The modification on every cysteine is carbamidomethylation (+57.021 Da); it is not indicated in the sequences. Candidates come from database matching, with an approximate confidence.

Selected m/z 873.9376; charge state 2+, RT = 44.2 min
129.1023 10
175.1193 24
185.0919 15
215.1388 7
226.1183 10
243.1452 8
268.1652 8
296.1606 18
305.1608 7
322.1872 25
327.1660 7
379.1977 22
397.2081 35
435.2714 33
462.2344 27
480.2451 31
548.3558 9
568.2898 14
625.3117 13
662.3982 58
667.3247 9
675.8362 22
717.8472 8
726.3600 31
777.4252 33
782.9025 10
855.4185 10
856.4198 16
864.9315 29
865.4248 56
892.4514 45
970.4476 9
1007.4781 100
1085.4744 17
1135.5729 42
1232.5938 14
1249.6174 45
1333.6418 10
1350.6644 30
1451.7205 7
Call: (-17.03)-QALTTNKDDDNILFR [firm]
Chemical formula: C75H119N21O27 | Intensity explained: 91% | Bonds covered: 13 of 14 | From protein: Interleukin-6 receptor subunit alpha (IL6R, P08887) | Position in protein: 332-346 | Species: Homo sapiens | Residues whose order the peaks leave open: Q1-A2
Explained peaks: 175.1193 y1, 322.1872 y2, 435.2714 y3, 548.3558 y4, 662.3982 y5, 777.4252 y6, 892.4514 y7, 1007.4781 y8, 1135.5729 y9, 568.2898 y9++, 1249.6174 y10, 625.3117 y10++, 1350.6644 y11, 675.8362 y11++, 1451.7205 y12, 726.3600 y12++, 782.9025 y13++, 296.1606 b3, 397.2081 b4, 855.4185 b8, 970.4476 b9, 1085.4744 b10, 305.1608 y2-NH3, 1232.5938 y10-NH3, 1333.6418 y11-NH3, 667.3247 y11-NH3++, 717.8472 y12-NH3++, 379.1977 b4-H2O, 480.2451 b5-H2O, 268.1652 a3, 864.9315 p-H2O++, 865.4248 p-NH3++, 215.1388 int. LT, 243.1452 int. NK

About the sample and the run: Sample source (organism): Homo sapiens. Ion dissociation was performed by HCD.